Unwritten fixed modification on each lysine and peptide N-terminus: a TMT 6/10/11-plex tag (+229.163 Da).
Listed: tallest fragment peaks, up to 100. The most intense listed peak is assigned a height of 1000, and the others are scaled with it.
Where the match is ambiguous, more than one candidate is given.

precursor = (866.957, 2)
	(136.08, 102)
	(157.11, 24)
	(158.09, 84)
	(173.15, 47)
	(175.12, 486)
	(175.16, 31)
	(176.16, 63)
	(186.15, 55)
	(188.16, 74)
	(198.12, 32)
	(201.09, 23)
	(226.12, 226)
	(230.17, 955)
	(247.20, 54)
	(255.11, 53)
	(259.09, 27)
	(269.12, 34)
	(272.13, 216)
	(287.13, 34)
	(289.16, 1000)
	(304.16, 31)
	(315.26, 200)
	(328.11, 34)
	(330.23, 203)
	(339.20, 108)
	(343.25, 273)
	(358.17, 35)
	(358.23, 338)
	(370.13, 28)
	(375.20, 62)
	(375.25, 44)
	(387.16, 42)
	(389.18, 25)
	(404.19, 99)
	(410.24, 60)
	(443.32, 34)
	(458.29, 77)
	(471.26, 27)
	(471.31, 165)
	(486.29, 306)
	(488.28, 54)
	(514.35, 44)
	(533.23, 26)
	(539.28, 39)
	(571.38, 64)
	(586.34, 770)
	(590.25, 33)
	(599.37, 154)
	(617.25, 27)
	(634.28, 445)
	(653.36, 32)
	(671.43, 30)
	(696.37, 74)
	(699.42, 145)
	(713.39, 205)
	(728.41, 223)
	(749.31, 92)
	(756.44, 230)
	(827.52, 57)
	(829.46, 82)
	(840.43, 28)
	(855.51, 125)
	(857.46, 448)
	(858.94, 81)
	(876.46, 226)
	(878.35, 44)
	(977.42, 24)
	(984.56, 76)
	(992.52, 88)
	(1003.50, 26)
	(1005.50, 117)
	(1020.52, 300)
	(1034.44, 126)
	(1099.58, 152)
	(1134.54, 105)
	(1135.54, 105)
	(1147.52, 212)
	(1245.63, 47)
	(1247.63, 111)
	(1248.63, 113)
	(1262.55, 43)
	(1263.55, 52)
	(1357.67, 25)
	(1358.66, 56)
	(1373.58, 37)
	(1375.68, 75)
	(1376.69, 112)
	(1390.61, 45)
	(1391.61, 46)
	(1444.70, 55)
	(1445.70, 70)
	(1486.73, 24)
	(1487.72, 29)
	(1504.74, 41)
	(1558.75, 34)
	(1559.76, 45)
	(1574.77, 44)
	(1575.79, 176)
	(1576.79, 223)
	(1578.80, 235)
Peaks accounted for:
136.08 → imm. Y
157.11 → y1-H2O
158.09 → y1-NH3
175.12 → y1
230.17 → whole tag
287.13 → y2-NH3
304.16 → y2
330.23 → a1
339.20 → int(PQL)
358.17 → y3-NH3
358.23 → b1
375.20 → y3
389.18 → int(YPQ)
410.24 → int(PQLA)
458.29 → a2
471.26 → y4-NH3
486.29 → b2
488.28 → y4
539.28 → int(PQLAE)
571.38 → a3
599.37 → b3
696.37 → y6-NH3
713.39 → y6
728.41 → b4
829.46 → a5
840.43 → b5-NH3
857.46 → b5
876.46 → y7
992.52 → a6
1003.50 → b6-NH3
1005.50 → y8
1020.52 → b6
1134.54 → y9
1135.54 → y9 13C
1245.63 → b8
1247.63 → y10
1248.63 → y10 13C
1357.67 → y11-H2O
1358.66 → y11-NH3
1375.68 → y11
1376.69 → y11 13C
Proposed peptide: QQLEEYPQLAER 99%
Formula: C73[13C]4H122N19[15N]O25
Calculated monoisotopic mass: 1731.8995 Da
Intensity explained: 46%
Backbone bonds with an ion: 10 of 11
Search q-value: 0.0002
From protein: LD38689p (TTLL12, Q7JVG6)
Location: 106-117
Observed mass: 1731.899 Da
Order taken from the database: P7-Q8

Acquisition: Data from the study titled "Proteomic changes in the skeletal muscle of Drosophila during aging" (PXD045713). Source organism: Drosophila melanogaster. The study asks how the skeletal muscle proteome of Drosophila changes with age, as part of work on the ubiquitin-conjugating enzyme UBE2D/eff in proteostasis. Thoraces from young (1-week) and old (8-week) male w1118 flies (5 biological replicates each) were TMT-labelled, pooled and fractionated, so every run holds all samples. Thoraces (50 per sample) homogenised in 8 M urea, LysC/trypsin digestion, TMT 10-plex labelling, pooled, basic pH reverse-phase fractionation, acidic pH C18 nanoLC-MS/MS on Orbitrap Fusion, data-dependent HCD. Sample conditions: run type: fraction series; strain: w1118; material: thorax (skeletal muscle), male; mixed conditions: age 1 week and 8 weeks; fraction: 1. Proteolysis: trypsin. The fragmentation method was HCD, and the measurements were made on Orbitrap Fusion.